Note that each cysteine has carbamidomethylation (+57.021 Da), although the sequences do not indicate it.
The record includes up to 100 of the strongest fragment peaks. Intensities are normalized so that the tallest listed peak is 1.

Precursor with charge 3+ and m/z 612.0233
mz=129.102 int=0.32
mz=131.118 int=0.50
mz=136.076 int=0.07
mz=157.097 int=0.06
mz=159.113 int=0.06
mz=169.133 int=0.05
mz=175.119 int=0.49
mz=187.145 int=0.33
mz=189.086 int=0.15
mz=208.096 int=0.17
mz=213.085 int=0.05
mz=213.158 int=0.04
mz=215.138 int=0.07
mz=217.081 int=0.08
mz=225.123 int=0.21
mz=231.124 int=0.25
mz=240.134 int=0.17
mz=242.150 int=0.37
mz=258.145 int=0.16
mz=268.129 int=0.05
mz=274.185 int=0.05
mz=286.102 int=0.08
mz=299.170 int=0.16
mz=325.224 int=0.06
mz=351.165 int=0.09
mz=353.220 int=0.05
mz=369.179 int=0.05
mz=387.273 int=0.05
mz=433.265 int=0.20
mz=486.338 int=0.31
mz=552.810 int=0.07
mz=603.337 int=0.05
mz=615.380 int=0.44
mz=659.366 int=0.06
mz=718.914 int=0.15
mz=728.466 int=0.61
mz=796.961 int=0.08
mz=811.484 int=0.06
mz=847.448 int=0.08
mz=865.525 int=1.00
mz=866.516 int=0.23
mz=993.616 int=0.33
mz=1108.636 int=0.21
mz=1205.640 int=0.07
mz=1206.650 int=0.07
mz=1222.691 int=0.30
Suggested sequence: LQGVTINDKHIEVIVR, 99%
Modifications: none | Molecular formula: C81H140N24O24 | Mass error: +0.5 ppm | Observed mass: 1833.048 Da
Interpreted peaks: y1 = 175.12 | y2 = 274.19 | y3 = 387.27 | y4 = 486.34 | y5 = 615.38 | y6 = 728.47 | y7 = 865.53 | y7^2+ = 433.27 | y8 = 993.62 | y9 = 1108.64 | y10 = 1222.69 | y12^2+ = 718.91 | y14^2+ = 796.96 | b2 = 242.15 | b3 = 299.17 | y10-NH3^2+ = 603.34 | b2-NH3 = 225.12 | int. GV-CO = 129.10 | int. GV = 157.10 | int. TI-CO = 187.15 | int. VI = 213.16 | int. TI = 215.14 | int. GVT-H2O = 240.13 | int. GVT = 258.15

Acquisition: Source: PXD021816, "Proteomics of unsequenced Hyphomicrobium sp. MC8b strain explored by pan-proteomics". The sample under study is from Hyphomicrobium sp. MC8b. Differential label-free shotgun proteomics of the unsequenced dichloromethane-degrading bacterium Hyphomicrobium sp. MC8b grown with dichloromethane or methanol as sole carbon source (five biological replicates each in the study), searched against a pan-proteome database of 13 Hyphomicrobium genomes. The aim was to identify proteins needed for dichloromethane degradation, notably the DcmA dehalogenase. Experimental condition: strain: MC8b; material: cells; medium: mineral minimal medium; time: exponential phase; genome: PRJEB40967. Peptides were generated by digestion with trypsin. The data come from Q Exactive HF.